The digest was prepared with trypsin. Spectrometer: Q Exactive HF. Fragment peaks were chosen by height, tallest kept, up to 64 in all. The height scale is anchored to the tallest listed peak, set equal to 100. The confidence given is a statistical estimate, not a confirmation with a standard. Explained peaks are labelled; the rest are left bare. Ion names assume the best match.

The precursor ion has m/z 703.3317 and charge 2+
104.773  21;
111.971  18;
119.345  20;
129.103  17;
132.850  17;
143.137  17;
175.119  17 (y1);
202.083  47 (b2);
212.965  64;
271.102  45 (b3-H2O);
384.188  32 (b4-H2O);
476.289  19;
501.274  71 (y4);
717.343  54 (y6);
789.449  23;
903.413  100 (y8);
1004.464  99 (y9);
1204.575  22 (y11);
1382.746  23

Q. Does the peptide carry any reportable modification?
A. No, there is none to report.

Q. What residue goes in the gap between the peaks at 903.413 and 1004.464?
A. gap=101.051; residue=threonine (T); residue mass=101.048

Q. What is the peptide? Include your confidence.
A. NSSLTGESEPQTR (firm)

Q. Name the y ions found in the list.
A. y1, y4, y6, y8, y9 and y11.

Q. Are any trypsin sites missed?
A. It has none.